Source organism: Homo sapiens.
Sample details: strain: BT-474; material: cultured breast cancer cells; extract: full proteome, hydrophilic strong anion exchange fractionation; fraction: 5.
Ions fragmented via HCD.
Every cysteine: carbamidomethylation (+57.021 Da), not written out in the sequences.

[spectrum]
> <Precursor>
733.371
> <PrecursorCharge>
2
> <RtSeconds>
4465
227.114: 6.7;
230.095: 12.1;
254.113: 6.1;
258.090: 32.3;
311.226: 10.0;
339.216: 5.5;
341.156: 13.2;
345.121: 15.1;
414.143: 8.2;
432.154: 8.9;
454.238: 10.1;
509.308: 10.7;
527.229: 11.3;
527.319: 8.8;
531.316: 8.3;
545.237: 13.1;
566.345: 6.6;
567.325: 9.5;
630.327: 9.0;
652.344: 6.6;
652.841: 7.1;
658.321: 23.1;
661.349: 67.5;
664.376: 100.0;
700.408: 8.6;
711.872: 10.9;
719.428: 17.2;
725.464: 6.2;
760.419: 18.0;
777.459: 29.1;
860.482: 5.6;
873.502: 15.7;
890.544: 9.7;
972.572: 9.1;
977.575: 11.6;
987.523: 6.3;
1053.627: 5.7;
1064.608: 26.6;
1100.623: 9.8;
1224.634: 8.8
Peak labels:
227.114,y(2)
341.156,y(3)
454.238,y(4)
567.325,y(5)
664.376,y(6)
777.459,y(7)
890.544,y(8)
977.575,y(9)
1064.608,y(10)
1224.634,y(11)
661.349,y(12)++
652.344,y(12)-H2O++
652.841,y(12)-NH3++
230.095,int. PC-CO
258.090,int. PC
345.121,int. PCS
432.154,int. PCSS
509.308,int. PLLNA
545.237,int. PCSSL
658.321,int. PCSSLL
Possible peptides:
1. [Carbamyl]-TPCSSLLPLLNAH (90%)
Chemical formula: C63H104N18O20S | Theoretical neutral mass: 1464.7395 Da | Matched intensity: 69% | Bond coverage: 11 of 12 | Source protein: SPATS2-like protein (SPATS2L, Q9NUQ6) | Protein positions: 365-377 | Taxon: Homo sapiens | Stretches of unproven order: A12-H13